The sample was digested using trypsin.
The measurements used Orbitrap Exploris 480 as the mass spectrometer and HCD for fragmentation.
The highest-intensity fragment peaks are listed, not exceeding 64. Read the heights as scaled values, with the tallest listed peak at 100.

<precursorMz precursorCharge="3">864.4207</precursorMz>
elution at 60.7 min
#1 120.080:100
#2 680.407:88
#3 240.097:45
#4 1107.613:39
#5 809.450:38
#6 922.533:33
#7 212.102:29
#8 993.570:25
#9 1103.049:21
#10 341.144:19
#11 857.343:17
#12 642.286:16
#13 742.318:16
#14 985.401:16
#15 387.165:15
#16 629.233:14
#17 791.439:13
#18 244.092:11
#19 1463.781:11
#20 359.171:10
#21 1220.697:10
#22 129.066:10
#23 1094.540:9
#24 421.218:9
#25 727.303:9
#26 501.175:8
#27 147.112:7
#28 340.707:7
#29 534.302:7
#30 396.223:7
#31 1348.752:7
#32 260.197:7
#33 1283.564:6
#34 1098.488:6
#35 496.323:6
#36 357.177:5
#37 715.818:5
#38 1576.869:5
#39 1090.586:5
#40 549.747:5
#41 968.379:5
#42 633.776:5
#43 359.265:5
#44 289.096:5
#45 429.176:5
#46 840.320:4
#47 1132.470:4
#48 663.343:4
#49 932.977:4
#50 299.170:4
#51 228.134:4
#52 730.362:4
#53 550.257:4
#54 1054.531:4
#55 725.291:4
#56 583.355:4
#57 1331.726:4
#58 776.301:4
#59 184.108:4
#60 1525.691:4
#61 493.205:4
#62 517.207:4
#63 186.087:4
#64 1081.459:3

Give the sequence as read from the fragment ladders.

Precursor: m/z 864.4207; charge: 3+; neutral mass: 2590.240 Da.

Beginning at water plus a proton (19.018), read the y ions from the C-terminus:
y1 147.112: +128.094 = K
y2 260.197: +113.085 = L/I
y3 359.265: +99.068 = V
y4 496.323: +137.058 = H
y5 583.355: +87.032 = S
y6 680.407: +97.052 = P
y7 809.450: +129.043 = E
y8 922.533: +113.083 = L/I
y9 993.570: +71.037 = A
y10 1107.613: +114.043 = N
y11 1220.697: +113.084 = L/I
y12 1348.752: +128.055 = Q
y13 1463.781: +115.029 = D
y14 1576.869: +113.088 = L/I
Delta (MH+ - last y): 1014.38 = unidentified residues

The b-ion series, read from the N-terminus, with a start of 1.007 (one proton):
b? 240.097: +239.090 = unidentified residues
b? 387.165: +147.068 = F
b? 727.303: +340.138 = unidentified residues

Across the two ladders, b 727.303 to the complement of y 1576.869: 288.08 = maybe C(+57.02) + Q; order not shown

Partial sequence: [239.090]F[340.138][288.08]LDQLNALEPSHVLK. I and L are not distinguished.

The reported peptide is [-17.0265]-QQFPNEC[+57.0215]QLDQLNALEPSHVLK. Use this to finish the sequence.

239.090 = [-17.0265]-QQ (calculated 239.091)
340.138 = PNE (calculated 340.138)
288.08 = C[+57.0215]Q (calculated 288.089)
Whole peptide: calculated 2590.249 Da, measured 2590.240.

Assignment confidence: 99%
Ion assignments: 120.080 -> F immonium, 147.112 -> y1, 186.087 -> NA internal, 212.102 -> a2, 228.134 -> LN internal, 240.097 -> b2, 244.092 -> NE internal, 260.197 -> y2, 289.096 -> C[+57.0215]Q internal, 299.170 -> LNA internal, 340.707 -> y6^2, 341.144 -> PNE internal, 357.177 -> QLD internal, 359.171 -> a3, 359.265 -> y3, 387.165 -> b3, 396.223 -> y7-18^2, 421.218 -> PSHV internal, 496.323 -> y4, 501.175 -> PNEC[+57.0215] internal, 517.207 -> C[+57.0215]QLD internal, 534.302 -> PSHVL internal, 583.355 -> y5, 629.233 -> PNEC[+57.0215]Q internal, 680.407 -> y6, 727.303 -> b6, 742.318 -> PNEC[+57.0215]QL internal, 791.439 -> y7-18, 809.450 -> y7, 922.533 -> y8, 932.977 -> y16^2, 993.570 -> y9, 1054.531 -> y18^2, 1090.586 -> y10-17, 1094.540 -> y19-17^2, 1103.049 -> y19^2, 1107.613 -> y10, 1220.697 -> y11, 1331.726 -> y12-17, 1348.752 -> y12, 1463.781 -> y13, 1576.869 -> y14